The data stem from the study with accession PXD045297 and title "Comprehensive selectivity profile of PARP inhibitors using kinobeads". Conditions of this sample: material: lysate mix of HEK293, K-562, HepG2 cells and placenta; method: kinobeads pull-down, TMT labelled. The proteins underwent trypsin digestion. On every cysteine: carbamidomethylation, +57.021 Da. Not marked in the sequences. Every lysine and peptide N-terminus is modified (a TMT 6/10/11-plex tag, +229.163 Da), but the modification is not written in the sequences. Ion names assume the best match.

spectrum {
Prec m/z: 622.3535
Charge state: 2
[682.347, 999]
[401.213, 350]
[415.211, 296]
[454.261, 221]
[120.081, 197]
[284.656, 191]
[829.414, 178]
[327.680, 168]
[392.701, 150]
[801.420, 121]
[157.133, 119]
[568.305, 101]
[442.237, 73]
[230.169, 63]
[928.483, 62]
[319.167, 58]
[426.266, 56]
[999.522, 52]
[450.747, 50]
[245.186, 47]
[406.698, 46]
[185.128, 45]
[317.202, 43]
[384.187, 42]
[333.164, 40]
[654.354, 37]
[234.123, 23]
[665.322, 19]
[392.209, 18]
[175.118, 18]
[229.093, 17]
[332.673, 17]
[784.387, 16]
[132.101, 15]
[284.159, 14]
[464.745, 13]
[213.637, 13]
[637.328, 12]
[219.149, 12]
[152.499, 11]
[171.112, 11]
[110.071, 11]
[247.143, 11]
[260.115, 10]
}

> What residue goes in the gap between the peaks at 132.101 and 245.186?
Observed 113.085, residue mass 113.084, matched to leucine or isoleucine (L/I).

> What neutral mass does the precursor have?
That works out to 1242.692 Da: (m/z − 1.00728) × 2.

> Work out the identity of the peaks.
110.071: immonium H | 120.081: immonium F | 132.101: y1+ | 157.133: internal AI-CO | 171.112: internal VA | 185.128: internal AI | 219.149: internal FV-CO | 229.093: internal NN | 230.169: cleaved tag | 245.186: y2+ | 247.143: internal FV | 317.202: b1+ | 332.673: b4-H2O++ | 333.164: b4-NH3++ | 406.698: b5-NH3++ | 415.211: b5++ | 426.266: a2+ | 454.261: b2+ | 464.745: b6++ | 568.305: b3+ | 654.354: a4+ | 665.322: b4-NH3+ | 682.347: b4+ | 801.420: a5+ | 829.414: b5+ | 928.483: b6+ | 999.522: b7+

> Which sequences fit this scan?
SHNNFVAIL
Chance of being right: 99%

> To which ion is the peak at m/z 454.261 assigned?
The annotation at m/z 454.261 is b2+, which stands for the first 2 residues (SH), charge 1+.

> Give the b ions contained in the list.
b1, b2, b3, b4, b5, b6 and b7.

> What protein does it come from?
5'-AMP-activated protein kinase subunit beta-1 (PRKAB1, Q9Y478), residues 108 to 116.